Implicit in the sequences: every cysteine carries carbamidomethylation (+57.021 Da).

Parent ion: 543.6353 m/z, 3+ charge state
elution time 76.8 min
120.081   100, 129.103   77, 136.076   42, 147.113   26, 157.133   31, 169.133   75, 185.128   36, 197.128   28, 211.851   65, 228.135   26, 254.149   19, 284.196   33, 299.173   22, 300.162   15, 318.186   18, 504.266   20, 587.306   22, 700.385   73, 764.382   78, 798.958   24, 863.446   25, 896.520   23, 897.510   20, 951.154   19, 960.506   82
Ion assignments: 147.113 (y1); 504.266 (y4); 764.382 (y6); 863.446 (y7); 960.506 (y8); 185.128 (b2); 284.196 (b3); 129.103 (y1-18); 587.306 (y5-64); 700.385 (y6-64); 157.133 (a2); 299.173 (internal VQA)
Top hit: IAVVQASPVIM[Oxidation]DLEK (prob. 99%)
Mods: oxidation on M11; Elemental formula: C72H125N17O23S; Mass error: -0.9 ppm; Intensity explained: 53%; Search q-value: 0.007; Order taken from the database: I1-A2, V4-S7, I10-M11, D12-E14

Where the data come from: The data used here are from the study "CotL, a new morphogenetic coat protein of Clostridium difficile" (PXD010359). Organism: Clostridioides difficile 630. Sample details: strain: 630; material: spores; extract: total spore proteins, urea 8 M. Proteins were subjected to digestion with trypsin. The fragmentation method was HCD, and the measurements were made on Q Exactive HF.